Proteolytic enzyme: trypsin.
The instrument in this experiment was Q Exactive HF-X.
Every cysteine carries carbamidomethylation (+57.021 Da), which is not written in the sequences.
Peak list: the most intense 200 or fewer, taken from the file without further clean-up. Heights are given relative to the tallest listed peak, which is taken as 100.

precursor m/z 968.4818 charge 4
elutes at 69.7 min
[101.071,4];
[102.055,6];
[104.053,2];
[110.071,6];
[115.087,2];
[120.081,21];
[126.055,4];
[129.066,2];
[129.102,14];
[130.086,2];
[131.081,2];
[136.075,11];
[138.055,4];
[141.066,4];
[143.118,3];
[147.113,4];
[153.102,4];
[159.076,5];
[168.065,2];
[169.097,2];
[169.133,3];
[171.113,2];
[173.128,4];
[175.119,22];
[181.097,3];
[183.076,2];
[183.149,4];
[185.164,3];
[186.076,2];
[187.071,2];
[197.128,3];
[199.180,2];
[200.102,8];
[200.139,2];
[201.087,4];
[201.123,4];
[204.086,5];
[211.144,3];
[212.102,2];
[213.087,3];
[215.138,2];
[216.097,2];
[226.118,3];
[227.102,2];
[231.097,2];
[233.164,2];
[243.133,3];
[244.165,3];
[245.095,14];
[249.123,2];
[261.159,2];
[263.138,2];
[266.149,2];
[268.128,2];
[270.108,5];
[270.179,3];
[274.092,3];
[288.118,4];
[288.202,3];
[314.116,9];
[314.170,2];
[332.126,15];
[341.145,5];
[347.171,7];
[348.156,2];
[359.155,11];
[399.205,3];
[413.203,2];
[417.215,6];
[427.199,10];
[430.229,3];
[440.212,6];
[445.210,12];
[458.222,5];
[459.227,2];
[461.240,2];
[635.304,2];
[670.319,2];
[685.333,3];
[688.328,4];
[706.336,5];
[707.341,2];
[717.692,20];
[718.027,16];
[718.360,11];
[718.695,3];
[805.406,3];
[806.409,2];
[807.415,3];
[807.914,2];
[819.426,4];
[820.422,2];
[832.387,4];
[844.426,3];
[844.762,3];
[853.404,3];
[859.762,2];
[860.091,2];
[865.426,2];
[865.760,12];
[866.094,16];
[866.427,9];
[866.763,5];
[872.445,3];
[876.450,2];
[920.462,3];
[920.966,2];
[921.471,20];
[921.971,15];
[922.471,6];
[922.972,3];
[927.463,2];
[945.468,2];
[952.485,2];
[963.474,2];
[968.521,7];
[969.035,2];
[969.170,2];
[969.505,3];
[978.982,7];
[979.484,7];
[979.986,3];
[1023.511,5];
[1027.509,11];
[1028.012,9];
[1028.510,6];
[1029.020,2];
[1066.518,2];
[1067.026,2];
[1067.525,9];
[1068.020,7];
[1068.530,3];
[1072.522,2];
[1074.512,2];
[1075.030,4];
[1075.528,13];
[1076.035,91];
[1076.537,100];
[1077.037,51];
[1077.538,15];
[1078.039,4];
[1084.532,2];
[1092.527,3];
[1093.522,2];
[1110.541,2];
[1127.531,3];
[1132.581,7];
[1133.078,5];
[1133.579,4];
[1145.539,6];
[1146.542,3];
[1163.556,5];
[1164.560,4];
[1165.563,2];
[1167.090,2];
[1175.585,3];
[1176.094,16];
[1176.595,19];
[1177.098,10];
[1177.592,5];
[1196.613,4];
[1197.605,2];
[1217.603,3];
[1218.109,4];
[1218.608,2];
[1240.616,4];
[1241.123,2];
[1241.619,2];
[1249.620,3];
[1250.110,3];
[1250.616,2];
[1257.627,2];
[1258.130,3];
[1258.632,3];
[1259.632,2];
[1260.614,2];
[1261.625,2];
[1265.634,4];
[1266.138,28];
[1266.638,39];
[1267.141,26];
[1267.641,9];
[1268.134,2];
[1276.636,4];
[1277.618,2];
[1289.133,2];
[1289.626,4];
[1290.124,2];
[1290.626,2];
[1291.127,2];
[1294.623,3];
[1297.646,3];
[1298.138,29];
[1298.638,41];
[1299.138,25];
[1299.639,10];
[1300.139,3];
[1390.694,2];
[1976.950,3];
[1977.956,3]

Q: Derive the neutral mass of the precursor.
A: (m/z − 1.00728) × 4 = 3869.898 Da.

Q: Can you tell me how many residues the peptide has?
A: 34 residues in total.

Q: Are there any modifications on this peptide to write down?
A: Yes. What should be reported: oxidation on M15.

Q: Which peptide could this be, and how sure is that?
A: GTEAVGSTFLEAIPM[Oxidation]SLPPDVEFNRPFLCILYDR
Reliability: confident, 99%

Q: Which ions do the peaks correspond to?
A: [(102.055, "immonium E"), (104.053, "immonium M"), (120.081, "immonium F"), (131.081, "a2"), (136.075, "immonium Y"), (141.066, "b2-H2O"), (143.118, "internal-AV-CO"), (159.076, "b2"), (171.113, "internal-AV"), (173.128, "internal-SL-CO"), (175.119, "y1"), (183.076, "internal-EA-H2O"), (183.149, "internal-IP-CO"), (201.087, "internal-EA"), (201.123, "internal-SL"), (211.144, "internal-IP"), (213.087, "internal-PD"), (215.138, "internal-LE-CO"), (231.097, "internal-TE"), (233.164, "internal-FL-CO"), (243.133, "internal-LE"), (245.095, "internal-PM[Oxidation]"), (249.123, "internal-TF"), (261.159, "internal-FL"), (270.108, "b3-H2O"), (288.118, "b3"), (314.116, "internal-PM[Oxidation]S-H2O"), (314.170, "internal-LEA"), (332.126, "internal-PM[Oxidation]S"), (341.145, "b4-H2O"), (348.156, "internal-M[Oxidation]SL"), (359.155, "b4"), (430.229, "a5"), (440.212, "b5-H2O"), (445.210, "internal-IPM[Oxidation]S"), (458.222, "b5"), (459.227, "b5+i"), (461.240, "internal-FLEA"), (717.692, "y17³⁺"), (718.027, "y17³⁺+i"), (718.360, "y17³⁺+2i"), (718.695, "y17³⁺+3i"), (807.415, "y12²⁺"), (807.914, "y12²⁺+i"), (832.387, "b9-H2O"), (865.760, "y21³⁺"), (866.094, "y21³⁺+i"), (866.427, "y21³⁺+2i"), (866.763, "y21³⁺+3i"), (921.471, "y14²⁺"), (921.971, "y14²⁺+i"), (922.471, "y14²⁺+2i"), (922.972, "y14²⁺+3i"), (945.468, "b10-H2O"), (952.485, "y7"), (963.474, "b10"), (978.982, "y15²⁺"), (979.484, "y15²⁺+i"), (979.986, "y15²⁺+2i"), (1027.509, "y16²⁺"), (1028.012, "y16²⁺+i"), (1028.510, "y16²⁺+2i"), (1029.020, "y16²⁺+3i"), (1067.525, "y17-NH3²⁺"), (1068.020, "y17-NH3²⁺+i"), (1068.530, "y17-NH3²⁺+2i"), (1074.512, "b11-H2O"), (1076.035, "y17²⁺"), (1076.537, "y17²⁺+i"), (1077.037, "y17²⁺+2i"), (1077.538, "y17²⁺+3i"), (1092.527, "b11"), (1093.522, "b11+i"), (1132.581, "y18²⁺"), (1133.078, "y18²⁺+i"), (1133.579, "y18²⁺+2i"), (1145.539, "b12-H2O"), (1146.542, "b12-H2O+i"), (1163.556, "b12"), (1164.560, "b12+i"), (1165.563, "b12+2i"), (1167.090, "y19-H2O²⁺"), (1176.094, "y19²⁺"), (1176.595, "y19²⁺+i"), (1177.098, "y19²⁺+2i"), (1177.592, "y19²⁺+3i"), (1196.613, "y9"), (1240.616, "y20-H2O²⁺"), (1241.123, "y20-H2O²⁺+i"), (1241.619, "y20-H2O²⁺+2i"), (1249.620, "y20²⁺"), (1266.138, "y21-CH4SO²⁺"), (1266.638, "y21-CH4SO²⁺+i"), (1267.141, "y21-CH4SO²⁺+2i"), (1267.641, "y21-CH4SO²⁺+3i"), (1276.636, "b13"), (1289.133, "y21-H2O²⁺"), (1289.626, "y21-NH3²⁺"), (1290.124, "y21-NH3²⁺+i"), (1290.626, "y21-NH3²⁺+2i"), (1291.127, "y21-NH3²⁺+3i"), (1298.138, "y21²⁺"), (1298.638, "y21²⁺+i"), (1299.138, "y21²⁺+2i"), (1299.639, "y21²⁺+3i")]

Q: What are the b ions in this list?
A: b2, b3, b4, b5, b10, b11, b12 and b13.

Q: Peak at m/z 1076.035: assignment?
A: The signal at m/z 1076.035 is annotated y17²⁺: the last 17 residues (PPDVEFNRPFLCILYDR), charge 2+.

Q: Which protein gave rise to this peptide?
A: Alpha-1-antiproteinase (SERPINA1, P34955, Bos taurus), residues 366 to 399.

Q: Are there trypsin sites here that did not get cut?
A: The peptide contains none.